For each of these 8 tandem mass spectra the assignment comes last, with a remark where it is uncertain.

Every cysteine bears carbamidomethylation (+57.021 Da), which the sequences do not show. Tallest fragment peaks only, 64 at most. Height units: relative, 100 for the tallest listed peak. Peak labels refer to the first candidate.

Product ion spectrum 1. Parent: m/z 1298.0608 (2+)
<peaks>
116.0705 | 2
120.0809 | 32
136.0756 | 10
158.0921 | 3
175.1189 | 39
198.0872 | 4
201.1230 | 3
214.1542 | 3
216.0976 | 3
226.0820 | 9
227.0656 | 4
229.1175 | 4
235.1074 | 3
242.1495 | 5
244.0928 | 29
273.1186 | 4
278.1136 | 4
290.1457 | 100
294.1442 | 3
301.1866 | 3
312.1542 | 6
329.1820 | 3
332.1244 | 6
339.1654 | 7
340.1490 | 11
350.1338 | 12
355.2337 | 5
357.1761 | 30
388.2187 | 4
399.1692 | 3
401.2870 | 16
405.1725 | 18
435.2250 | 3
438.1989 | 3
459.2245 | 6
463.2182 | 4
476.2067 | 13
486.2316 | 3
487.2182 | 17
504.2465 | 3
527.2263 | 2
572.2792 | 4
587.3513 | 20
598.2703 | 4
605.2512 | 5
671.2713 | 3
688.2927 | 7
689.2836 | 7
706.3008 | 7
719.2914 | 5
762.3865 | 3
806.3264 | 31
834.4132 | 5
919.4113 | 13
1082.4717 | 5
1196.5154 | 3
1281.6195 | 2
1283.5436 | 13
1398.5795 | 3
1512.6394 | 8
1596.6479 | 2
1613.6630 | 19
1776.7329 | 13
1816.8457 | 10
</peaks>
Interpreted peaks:
- y1, 175.12
- y2, 290.15
- y3, 405.17
- y4, 476.21
- y5, 605.25
- y6, 719.29
- y7, 806.33
- y8, 919.41
- y9, 1082.47
- y10, 1196.52
- y11, 1283.54
- y12, 1398.58
- y14, 1613.66
- y15, 1776.73
- b2, 244.09
- b3, 357.18
- b4, 504.25
- b6, 706.30
- y1-NH3, 158.09
- y2-NH3, 273.12
- y14-NH3, 1596.65
- b2-H2O, 226.08
- b2-NH3, 227.07
- b3-H2O, 339.17
- b3-NH3, 340.15
- b4-H2O, 486.23
- b4-NH3, 487.22
- b6-H2O, 688.29
- b6-NH3, 689.28
- a2, 216.10
- a3, 329.18
- IS internal, 201.12
- DI internal, 229.12
- FS internal, 235.11
- NY internal, 278.11
- FSD-H2O internal, 332.12
- FSD internal, 350.13
- DIFS internal, 463.22
- imm F, 120.08
- imm Y, 136.08
Possible sequences: {"QDIFSDLYTNDSNYISNEAN[Deamidated]DR": 0.99}
Cleavages seen: 18 of 21
Residues the ladder does not order: Q1-D2, S5-D6, T9-N10

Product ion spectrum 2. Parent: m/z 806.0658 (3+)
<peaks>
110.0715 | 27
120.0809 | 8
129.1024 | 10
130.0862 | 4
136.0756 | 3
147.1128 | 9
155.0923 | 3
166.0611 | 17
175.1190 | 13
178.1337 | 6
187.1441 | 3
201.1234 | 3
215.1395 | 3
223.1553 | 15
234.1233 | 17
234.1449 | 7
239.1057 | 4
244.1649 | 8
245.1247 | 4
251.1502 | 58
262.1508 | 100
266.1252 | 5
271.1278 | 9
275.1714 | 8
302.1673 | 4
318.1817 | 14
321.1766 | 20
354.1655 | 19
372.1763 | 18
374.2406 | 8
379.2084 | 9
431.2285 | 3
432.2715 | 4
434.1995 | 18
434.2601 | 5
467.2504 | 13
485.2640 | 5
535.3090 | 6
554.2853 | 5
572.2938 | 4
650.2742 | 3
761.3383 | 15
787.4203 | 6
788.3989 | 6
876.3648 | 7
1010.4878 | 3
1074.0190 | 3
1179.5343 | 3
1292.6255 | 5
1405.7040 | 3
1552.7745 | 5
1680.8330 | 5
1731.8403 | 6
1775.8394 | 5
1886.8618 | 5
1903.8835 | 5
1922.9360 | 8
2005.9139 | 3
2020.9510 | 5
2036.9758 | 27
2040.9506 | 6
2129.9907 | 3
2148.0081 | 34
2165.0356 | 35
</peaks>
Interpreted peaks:
- y1, 175.12
- y2, 262.15
- y4, 434.20
- y6, 650.27
- y8, 876.36
- y10, 1179.53
- y11, 1292.63
- y12, 1405.70
- y13, 1552.77
- y14, 1680.83
- y16, 1922.94
- y17, 2036.98
- y18, 2165.04
- b2, 251.15
- b3, 379.21
- b8, 1010.49
- y2-NH3, 245.12
- y18-NH3, 2148.01
- y18-H2O++, 1074.02
- a2, 223.16
- HQ internal, 266.13
- FLI internal, 374.24
- imm H, 110.07
- imm F, 120.08
Possible sequences: {"LHQNNQQFLIFRPETDGDSR as its M+1 isotope": 0.99}
Cleavages seen: 13 of 19
Residues the ladder does not order: L1-H2, N5-Q6, F11-R12, P13-E14, T15-D16, G17-D18

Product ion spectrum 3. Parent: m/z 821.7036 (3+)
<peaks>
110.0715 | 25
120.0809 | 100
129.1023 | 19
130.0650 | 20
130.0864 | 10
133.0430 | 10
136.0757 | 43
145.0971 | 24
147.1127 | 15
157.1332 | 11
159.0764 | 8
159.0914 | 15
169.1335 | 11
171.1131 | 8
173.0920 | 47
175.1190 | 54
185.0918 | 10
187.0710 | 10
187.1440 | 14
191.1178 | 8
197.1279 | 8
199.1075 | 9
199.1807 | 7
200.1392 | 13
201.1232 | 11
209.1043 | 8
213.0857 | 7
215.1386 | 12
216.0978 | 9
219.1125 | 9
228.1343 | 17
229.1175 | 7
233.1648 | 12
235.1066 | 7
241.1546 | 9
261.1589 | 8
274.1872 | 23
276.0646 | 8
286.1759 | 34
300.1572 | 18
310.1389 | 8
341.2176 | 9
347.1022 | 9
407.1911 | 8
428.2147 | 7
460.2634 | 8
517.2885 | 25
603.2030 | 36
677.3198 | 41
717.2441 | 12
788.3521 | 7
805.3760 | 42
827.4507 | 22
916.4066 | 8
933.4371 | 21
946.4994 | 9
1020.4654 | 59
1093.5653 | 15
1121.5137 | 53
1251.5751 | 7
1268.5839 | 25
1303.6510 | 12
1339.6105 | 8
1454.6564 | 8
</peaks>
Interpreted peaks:
- y1, 175.12
- y2, 274.19
- y3, 460.26
- y4, 517.29
- y5, 677.32
- y6, 805.38
- y7, 933.44
- y8, 1020.47
- y9, 1121.51
- y10, 1268.58
- y11, 1339.61
- y12, 1454.66
- b2, 173.09
- b3, 286.18
- y6-NH3, 788.35
- y7-NH3, 916.41
- a2, 145.10
- DA-CO internal, 159.08
- PT-CO internal, 171.11
- SP internal, 185.09
- DA internal, 187.07
- AF-CO internal, 191.12
- PT internal, 199.11
- SQ internal, 216.10
- AF internal, 219.11
- IF-CO internal, 233.16
- FS internal, 235.11
- IF internal, 261.16
- CD internal, 276.06
- CDA internal, 347.10
- AFTS internal, 407.19
- PTECD internal, 603.20
- imm F, 120.08
- imm C(cam), 133.04
- imm W, 159.09
Possible sequences: {"TAIFSPTECDAFTSQQCGWVR as its M+2 isotope": 0.99}
Cleavages seen: 14 of 20
Residues the ladder does not order: T1-A2, F4-C9

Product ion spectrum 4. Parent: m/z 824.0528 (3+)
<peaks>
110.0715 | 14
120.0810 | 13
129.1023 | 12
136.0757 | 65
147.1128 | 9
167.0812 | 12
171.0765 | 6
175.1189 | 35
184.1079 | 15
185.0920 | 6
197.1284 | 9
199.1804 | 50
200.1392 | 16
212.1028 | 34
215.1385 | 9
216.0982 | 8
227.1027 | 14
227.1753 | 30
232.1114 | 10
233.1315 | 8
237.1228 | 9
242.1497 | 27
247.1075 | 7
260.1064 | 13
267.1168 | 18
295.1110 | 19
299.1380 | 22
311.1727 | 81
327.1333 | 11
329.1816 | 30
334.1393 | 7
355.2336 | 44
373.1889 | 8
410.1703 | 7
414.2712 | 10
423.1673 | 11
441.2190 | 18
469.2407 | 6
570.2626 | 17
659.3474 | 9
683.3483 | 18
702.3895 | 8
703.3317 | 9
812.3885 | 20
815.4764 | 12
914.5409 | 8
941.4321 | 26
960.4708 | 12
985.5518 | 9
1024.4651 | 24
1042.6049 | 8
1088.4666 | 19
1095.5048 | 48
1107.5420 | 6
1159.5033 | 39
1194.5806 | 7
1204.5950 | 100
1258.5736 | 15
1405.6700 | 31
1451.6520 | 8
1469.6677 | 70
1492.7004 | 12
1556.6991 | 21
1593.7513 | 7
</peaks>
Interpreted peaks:
- y1, 175.12
- y3, 441.22
- y4, 570.26
- y5, 683.35
- y7, 941.43
- y8, 1088.47
- y9, 1159.50
- y10, 1258.57
- y12, 1469.67
- y13, 1556.70
- b2, 227.18
- b3, 355.23
- y8-CH4SO, 1024.47
- y9-CH4SO, 1095.50
- y10-CH4SO, 1194.58
- y12-CH4SO, 1405.67
- y12-H2O, 1451.65
- y13-CH4SO, 1492.70
- y14-CH4SO, 1593.75
- a2, 199.18
- SP-H2O internal, 167.08
- PN-CO internal, 184.11
- SP internal, 185.09
- PN internal, 212.10
- QM-CO internal, 232.11
- LQ internal, 242.15
- QM internal, 260.11
- MY-CO internal, 267.12
- MY internal, 295.11
- YY-CO internal, 299.14
- PNV internal, 311.17
- YY internal, 327.13
- LQM internal, 373.19
- QMY internal, 423.17
- imm H, 110.07
- imm Y, 136.08
Possible sequences: {"ILQMYYTSPNVAM[Oxidation]EELEEHR as its M+1 isotope": 0.99}
Cleavages seen: 12 of 19
Residues the ladder does not order: M4-T7, P9-N10, E18-H19

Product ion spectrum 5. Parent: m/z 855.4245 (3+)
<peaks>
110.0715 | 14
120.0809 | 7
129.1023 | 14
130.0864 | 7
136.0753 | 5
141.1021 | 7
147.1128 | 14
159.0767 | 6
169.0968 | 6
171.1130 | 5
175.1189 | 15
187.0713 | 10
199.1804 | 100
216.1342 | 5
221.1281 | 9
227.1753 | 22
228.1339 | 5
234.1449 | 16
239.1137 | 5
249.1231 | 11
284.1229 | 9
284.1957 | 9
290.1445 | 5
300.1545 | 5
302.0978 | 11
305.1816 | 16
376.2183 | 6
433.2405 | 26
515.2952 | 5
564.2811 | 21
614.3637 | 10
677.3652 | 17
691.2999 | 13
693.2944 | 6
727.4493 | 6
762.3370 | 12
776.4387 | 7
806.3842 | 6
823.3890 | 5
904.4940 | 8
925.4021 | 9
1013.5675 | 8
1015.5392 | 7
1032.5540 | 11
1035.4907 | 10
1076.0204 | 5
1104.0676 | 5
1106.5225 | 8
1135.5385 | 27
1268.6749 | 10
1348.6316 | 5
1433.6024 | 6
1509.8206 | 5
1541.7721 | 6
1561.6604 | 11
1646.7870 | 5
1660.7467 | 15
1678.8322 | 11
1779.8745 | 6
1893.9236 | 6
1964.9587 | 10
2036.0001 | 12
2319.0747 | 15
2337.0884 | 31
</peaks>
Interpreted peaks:
- y1, 147.11
- y2, 234.14
- y3, 305.18
- y4, 376.22
- y5, 433.24
- y6, 564.28
- y7, 677.37
- y8, 776.44
- y9, 904.49
- y10, 1032.55
- y12, 1268.67
- y15, 1541.77
- y16, 1678.83
- y17, 1779.87
- y18, 1893.92
- y19, 1964.96
- y20, 2036.00
- y21++, 1076.02
- y23, 2337.09
- b2, 227.18
- b3, 284.20
- y1-H2O, 129.10
- y1-NH3, 130.09
- y2-H2O, 216.13
- y23-H2O, 2319.07
- a2, 199.18
- TG internal, 159.08
- IG internal, 171.11
- GE internal, 187.07
- VQ internal, 228.13
- TH internal, 239.11
- IGE internal, 300.15
- GED internal, 302.10
- imm H, 110.07
Possible sequences: {"LIGEDAANTHTGDHVQQVLMGAASK as its M+1 isotope": 0.99}
Cleavages seen: 20 of 24
Residues the ladder does not order: T11-D13, H14-V15

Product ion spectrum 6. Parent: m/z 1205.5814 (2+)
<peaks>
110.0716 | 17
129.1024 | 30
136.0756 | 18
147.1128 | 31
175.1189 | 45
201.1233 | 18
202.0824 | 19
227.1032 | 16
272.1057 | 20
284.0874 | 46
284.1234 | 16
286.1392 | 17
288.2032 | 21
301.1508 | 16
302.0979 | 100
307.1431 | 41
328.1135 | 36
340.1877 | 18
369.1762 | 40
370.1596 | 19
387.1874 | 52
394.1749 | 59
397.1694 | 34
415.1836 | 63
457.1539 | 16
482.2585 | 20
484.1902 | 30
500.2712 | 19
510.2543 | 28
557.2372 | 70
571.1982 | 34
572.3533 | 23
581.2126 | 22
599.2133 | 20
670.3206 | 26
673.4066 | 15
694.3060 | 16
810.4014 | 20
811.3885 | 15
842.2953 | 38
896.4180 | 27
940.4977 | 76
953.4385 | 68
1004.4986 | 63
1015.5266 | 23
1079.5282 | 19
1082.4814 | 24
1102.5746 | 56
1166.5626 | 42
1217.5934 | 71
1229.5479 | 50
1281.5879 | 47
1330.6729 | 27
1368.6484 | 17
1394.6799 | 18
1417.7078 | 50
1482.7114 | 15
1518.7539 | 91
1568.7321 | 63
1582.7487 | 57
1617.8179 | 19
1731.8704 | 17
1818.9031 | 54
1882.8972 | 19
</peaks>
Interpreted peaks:
- y1, 175.12
- y2, 288.20
- y5, 572.35
- y6, 673.41
- y9, 1079.53
- y10, 1166.56
- y11, 1281.59
- y12, 1394.68
- y14, 1582.75
- y17, 1882.90
- b3, 302.10
- b4, 415.18
- y8-H2O, 1004.50
- b3-H2O, 284.09
- b4-H2O, 397.17
- b5-H2O, 510.25
- b8-H2O, 810.40
- b8-NH3, 811.39
- a4, 387.19
- GDL internal, 286.14
- SNV internal, 301.15
Possible sequences: {"EGDLISNVTSIDSGW[Dioxidation]MTGQVLR": 0.65, "EGDLISNVTSIDSGWM[Dioxidation]TGQVLR": 0.25}
The site of the modification is ambiguous.

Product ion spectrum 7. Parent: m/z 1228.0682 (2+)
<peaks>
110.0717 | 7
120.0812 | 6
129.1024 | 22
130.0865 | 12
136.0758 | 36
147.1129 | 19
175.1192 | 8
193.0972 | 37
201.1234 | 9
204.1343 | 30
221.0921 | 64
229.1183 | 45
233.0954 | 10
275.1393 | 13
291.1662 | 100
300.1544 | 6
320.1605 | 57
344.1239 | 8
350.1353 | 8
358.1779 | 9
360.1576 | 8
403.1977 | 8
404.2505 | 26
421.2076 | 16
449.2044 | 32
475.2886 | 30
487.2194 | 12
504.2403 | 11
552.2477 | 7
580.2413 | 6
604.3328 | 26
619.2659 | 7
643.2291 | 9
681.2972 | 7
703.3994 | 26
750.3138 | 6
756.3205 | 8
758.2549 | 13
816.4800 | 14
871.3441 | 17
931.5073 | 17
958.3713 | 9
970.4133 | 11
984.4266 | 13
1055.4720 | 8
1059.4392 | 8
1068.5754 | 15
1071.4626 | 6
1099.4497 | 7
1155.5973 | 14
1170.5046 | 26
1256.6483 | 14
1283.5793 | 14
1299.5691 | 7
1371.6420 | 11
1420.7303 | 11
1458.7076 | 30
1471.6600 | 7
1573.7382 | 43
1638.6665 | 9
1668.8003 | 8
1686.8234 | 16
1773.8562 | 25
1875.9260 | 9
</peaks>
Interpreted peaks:
- y1, 147.11
- y2, 204.13
- y3, 291.17
- y4, 404.25
- y5, 475.29
- y6, 604.33
- y7, 703.40
- y8, 816.48
- y9, 931.51
- y10, 1068.58
- y11, 1155.60
- y12, 1256.65
- y14, 1458.71
- y15, 1573.74
- y16, 1686.82
- y17, 1773.86
- b2, 221.09
- b3, 320.16
- b4, 449.20
- b5, 580.24
- b6, 681.30
- b15, 1638.67
- y1-H2O, 129.10
- y1-NH3, 130.09
- y16-H2O, 1668.80
- b7-H2O, 750.31
- a2, 193.10
- a4, 421.21
- a5, 552.25
- SI internal, 201.12
- VE internal, 229.12
- MT internal, 233.10
- VEA internal, 300.15
- VEM internal, 360.16
- imm H, 110.07
- imm Y, 136.08
Possible sequences: {"GYVEMTSIDSDTSHDIVEAISGK as its M+1 isotope": 0.99}
Cleavages seen: 20 of 22
Residues the ladder does not order: G1-Y2, S10-D11

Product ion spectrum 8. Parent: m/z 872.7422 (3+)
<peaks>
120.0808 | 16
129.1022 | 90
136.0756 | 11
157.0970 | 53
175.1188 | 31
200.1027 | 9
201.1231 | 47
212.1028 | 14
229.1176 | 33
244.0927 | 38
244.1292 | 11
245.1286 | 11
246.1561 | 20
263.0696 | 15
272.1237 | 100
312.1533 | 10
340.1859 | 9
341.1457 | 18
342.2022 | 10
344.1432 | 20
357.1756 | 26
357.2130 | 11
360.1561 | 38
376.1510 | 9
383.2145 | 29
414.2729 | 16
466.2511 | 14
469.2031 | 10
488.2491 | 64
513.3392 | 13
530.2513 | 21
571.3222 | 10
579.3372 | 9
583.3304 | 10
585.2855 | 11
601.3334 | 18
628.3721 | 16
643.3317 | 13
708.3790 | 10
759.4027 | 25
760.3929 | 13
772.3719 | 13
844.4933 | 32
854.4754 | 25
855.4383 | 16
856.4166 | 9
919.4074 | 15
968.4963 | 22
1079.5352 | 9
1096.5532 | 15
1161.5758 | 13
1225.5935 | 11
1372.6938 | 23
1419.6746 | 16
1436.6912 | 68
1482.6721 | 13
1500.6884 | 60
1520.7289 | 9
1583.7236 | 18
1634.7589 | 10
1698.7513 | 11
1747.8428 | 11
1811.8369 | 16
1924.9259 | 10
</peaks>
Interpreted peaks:
- y1, 175.12
- y2, 246.16
- y3, 383.21
- y4, 530.25
- y5, 643.33
- y6, 772.37
- b2, 157.10
- b3, 272.12
- y4-CH4SO, 466.25
- y5-CH4SO, 579.34
- y6-CH4SO, 708.38
- y13-CH4SO, 1583.72
- y14-CH4SO, 1698.75
- y15-CH4SO, 1811.84
- y16-CH4SO, 1924.93
- a2, 129.10
- a3, 244.13
- PNE internal, 341.15
- LLD internal, 342.20
- DLD internal, 344.14
- LDQ internal, 357.18
- LDM internal, 360.16
- PNEQ internal, 469.20
Possible sequences: {"GVDLDQLLDMPNEQLM[Dioxidation]ELM[Oxidation]HAR": 0.35}

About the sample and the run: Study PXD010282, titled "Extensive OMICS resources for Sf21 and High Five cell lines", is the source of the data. Organisms in this study: Spodoptera frugiperda and Trichoplusia ni. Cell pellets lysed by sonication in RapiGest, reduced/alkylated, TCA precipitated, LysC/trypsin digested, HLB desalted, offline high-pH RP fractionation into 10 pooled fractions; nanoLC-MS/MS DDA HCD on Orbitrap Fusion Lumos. The digestion used trypsin. Peaks come from MaxQuant's processed lists, in which most multiply charged fragments are given as 1+.